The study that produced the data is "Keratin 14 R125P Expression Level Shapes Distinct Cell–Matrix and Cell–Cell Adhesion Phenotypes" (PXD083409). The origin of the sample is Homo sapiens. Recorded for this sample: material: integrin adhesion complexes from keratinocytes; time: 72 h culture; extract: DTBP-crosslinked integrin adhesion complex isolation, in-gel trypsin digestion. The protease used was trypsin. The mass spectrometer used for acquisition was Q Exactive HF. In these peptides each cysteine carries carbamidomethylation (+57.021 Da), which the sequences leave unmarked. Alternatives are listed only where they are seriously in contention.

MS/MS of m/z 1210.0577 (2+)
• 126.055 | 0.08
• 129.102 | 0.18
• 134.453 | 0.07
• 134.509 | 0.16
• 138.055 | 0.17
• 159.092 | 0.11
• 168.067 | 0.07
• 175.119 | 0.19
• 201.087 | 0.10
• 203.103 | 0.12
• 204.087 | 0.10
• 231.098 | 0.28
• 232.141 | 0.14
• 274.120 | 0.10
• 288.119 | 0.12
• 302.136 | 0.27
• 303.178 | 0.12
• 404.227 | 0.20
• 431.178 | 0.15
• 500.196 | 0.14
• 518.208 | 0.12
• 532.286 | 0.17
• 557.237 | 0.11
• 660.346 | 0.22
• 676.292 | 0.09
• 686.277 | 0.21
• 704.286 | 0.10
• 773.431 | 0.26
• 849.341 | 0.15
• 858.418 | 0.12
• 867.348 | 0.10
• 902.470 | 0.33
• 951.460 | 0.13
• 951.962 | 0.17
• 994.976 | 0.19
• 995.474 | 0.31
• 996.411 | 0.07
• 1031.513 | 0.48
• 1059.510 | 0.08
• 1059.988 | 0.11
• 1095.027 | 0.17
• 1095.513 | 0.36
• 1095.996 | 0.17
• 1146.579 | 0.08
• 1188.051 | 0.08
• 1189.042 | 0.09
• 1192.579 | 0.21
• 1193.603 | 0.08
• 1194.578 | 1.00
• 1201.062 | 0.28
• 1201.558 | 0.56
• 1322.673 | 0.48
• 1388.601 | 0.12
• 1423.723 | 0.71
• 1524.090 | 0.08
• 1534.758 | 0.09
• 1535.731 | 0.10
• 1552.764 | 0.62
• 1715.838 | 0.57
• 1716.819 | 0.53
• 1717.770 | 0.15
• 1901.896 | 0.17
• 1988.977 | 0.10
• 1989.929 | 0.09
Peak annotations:
175.12	y1
232.14	y2
303.18	y3
404.23	y4
532.29	y5
660.35	y6
773.43	y7
902.47	y8
1031.51	y9
1194.58	y10
1322.67	y11
1423.72	y12
1552.76	y13
1715.84	y14
858.42	y14 2+
1901.90	y15
951.46	y15 2+
994.98	y16 2+
1059.51	y17 2+
1095.03	y18 2+
231.10	b2
302.14	b3
431.18	b4
518.21	b5
704.29	b6
867.35	b7
996.41	b8
1388.60	b11
1534.76	y13-H2O
1535.73	y13-NH3
500.20	b5-H2O
686.28	b6-H2O
849.34	b7-H2O
203.10	a2
676.29	a6
1201.06	precursor-H2O 2+
1201.56	precursor-NH3 2+
201.09	int(EA)
274.12	int(SW)
288.12	int(AES)
159.09	immonium W
951.96	y15 2+ M+1
995.47	y16 2+ M+1
Assignment: TEAESWYQ[Deamidated]TKYEELQQTAGR (confidence 0.99)
PTMs: deamidation on Q8; Elemental formula: C105H155N27O39; Precursor mass error: +1.4 ppm; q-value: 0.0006; Protein: Keratin, type II cytoskeletal 5 (KRT5, P13647); Stretches of unproven order: T1-E2